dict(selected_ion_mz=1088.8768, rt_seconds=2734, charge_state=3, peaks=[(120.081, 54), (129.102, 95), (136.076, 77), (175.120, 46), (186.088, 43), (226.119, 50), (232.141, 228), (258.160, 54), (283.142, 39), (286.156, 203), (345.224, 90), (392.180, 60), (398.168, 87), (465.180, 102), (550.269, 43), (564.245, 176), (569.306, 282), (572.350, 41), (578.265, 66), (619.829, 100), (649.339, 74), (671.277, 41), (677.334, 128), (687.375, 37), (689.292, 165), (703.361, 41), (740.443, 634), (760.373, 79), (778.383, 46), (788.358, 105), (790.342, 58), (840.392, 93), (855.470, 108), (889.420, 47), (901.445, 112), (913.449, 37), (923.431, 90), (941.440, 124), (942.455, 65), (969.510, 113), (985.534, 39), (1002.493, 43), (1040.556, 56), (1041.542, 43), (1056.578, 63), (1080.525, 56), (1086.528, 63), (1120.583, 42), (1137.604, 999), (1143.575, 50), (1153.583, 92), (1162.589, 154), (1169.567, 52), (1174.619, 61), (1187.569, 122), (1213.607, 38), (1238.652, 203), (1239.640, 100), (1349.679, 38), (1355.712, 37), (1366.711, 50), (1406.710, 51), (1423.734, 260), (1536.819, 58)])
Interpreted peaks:
  175.120 y1 +R
  232.141 y2 +G
  345.224 y3 +I
  572.350 y5 +NL
  740.443 y7 +PA
  855.470 y8 +D
  969.510 y9 +N
  1040.556 y10 +A
  1137.604 y11 +P
  569.306 y11(2+)
  1238.652 y12 +T
  619.829 y12(2+)
  1366.711 y13 +Q
  1423.734 y14 +G
  1536.819 y15 +I
  1162.589 y23(2+)
  286.156 b2 +VW
  564.245 b4 +YD
  677.334 b5 +I
  840.392 b6 +Y
  941.440 b7 +T
  1120.583 y11-NH3
  1349.679 y13-NH3
  1406.710 y14-NH3
  703.361 y14-H2O(2+)
  1153.583 y23-H2O(2+)
  923.431 b7-H2O
  258.160 a2
  649.339 a5
  913.449 a7
  186.088 int GQ
  226.119 int PQ
  283.142 int PAN
  392.180 int YDI
  398.168 int PAND
  465.180 int WYD
  578.265 int WYDI
  120.081 imm. F
  136.076 imm. Y
Proposed peptides: {"VWYDIYTPQSFGGDVIGQTPANDPANLIGR": "99%"}
Mods: none
Explained intensity: 76%
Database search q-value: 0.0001
Observed mass: 3263.609 Da

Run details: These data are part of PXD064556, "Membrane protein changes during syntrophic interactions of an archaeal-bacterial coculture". The study covers Nitratidesulfovibrio vulgaris str. Hildenborough and Methanococcus maripaludis S2. The digestion used trypsin. The spectra come from Orbitrap Exploris 480, and fragmentation was by HCD.